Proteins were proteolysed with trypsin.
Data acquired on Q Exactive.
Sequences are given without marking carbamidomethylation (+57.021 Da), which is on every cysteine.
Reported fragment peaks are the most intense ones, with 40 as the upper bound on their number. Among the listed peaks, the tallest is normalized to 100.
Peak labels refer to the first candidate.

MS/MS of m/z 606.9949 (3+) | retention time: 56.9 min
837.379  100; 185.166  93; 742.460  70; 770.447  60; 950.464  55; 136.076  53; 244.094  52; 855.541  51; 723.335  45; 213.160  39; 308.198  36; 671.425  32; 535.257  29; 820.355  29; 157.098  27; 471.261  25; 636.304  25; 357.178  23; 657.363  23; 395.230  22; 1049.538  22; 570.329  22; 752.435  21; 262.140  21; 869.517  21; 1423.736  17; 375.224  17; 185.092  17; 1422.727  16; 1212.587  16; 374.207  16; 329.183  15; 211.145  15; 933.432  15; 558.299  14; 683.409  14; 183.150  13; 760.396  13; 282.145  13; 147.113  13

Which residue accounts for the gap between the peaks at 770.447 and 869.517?
The match is valine (V): gap 99.070, residue mass 99.068.

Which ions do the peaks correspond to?
136.076	imm(Y)
147.113	y1
157.098	int SP-CO
183.150	int PL-CO
185.092	int SP
185.166	a2
211.145	int PL
213.160	b2
262.140	y2
282.145	int SPP
308.198	int PPL
374.207	int PLY
375.224	y3
395.230	int SPPL
471.261	int PPLY
535.257	y4
570.329	int PPLYV
636.304	y5
723.335	y6
752.435	b7-H2O
760.396	y13²⁺
770.447	b7
820.355	y7-NH3
837.379	y7
869.517	b8
933.432	y8-NH3
950.464	y8
1049.538	y9
1212.587	y10
1422.727	y12
1423.736	y12 isotope

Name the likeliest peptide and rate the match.
LVSPPLYVLNSTCLDK
Confidence: confident, 99%
Likely co-fragmented peptide: DAGIIAGLNVLR, charge 2, m/z 606.36; its peaks: b3 244.094, b4 357.178, y6 671.425, y7 742.460, y8 855.541